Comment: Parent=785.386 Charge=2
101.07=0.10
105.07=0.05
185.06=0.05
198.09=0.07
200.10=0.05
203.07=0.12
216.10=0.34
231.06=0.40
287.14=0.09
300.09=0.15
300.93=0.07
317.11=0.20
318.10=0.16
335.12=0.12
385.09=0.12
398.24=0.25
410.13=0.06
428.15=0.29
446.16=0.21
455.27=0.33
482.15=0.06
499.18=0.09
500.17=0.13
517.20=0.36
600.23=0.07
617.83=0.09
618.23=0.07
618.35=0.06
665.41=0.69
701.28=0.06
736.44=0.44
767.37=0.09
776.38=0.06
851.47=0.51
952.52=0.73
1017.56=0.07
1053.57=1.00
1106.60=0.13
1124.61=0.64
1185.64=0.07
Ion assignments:
y4 398.24
y5 455.27
y7 665.41
y8 736.44
y9 851.47
y10 952.52
y11 1053.57
y12 1124.61
b2 231.06
b3 318.10
b4 446.16
b5 517.20
y12-18 1106.60
y13-18(2+) 617.83
b3-18 300.09
b4-18 428.15
b5-18 499.18
b5-17 500.17
b7-18 701.28
a2 203.07
precursor-18(2+) 776.38
int(SQ-18) 198.09
int(QA) 200.10
int(SQ) 216.10
int(SQA) 287.14
Imm-Q 101.07
Best match: DDSQATTDAPLGPGPK
Certainty: 99%
Modified residues: none; Formula: C65H104N18O27; Bonds covered: 10 of 15

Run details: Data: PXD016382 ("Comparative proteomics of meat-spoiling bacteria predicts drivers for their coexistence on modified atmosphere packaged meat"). Digest: trypsin. Note that the data were acquired on Q Exactive HF-X with HCD fragmentation.